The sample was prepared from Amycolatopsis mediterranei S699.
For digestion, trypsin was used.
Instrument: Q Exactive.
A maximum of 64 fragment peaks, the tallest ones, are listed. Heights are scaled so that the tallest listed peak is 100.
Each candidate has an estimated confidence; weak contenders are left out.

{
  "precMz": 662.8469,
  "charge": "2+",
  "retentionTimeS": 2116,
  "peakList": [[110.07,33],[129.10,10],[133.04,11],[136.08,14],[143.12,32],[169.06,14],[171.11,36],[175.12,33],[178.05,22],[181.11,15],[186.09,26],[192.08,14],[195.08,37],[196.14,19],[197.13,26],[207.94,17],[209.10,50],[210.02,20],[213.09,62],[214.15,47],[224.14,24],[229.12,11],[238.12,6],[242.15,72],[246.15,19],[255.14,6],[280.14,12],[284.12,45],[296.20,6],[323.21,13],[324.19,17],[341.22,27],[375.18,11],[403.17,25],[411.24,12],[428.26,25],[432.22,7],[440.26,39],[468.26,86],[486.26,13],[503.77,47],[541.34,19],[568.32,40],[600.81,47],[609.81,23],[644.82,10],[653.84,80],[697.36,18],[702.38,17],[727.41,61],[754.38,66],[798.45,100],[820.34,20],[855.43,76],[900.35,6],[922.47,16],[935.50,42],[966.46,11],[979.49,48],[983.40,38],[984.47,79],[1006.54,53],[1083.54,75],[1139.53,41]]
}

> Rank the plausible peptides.
QLVETGEGAPAPR
How sure: 0.99
Next best: none close

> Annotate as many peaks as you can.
{"175.12": "y1", "214.15": "a2", "224.14": "b2-H2O", "242.15": "b2", "255.14": "y2-NH3", "323.21": "b3-H2O", "324.19": "b3-NH3", "341.22": "b3", "440.26": "y4", "568.32": "y6", "653.84": "prec-H2O++", "697.36": "y7", "754.38": "y8", "855.43": "y9", "966.46": "y10-H2O", "984.47": "y10", "1083.54": "y11"}

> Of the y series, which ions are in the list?
y1, y4, y6, y7, y8, y9, y10 and y11.

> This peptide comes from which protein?
Activator of HSP90 ATPase (RAM_24030, A0A9R0UA29), residues 126 to 138.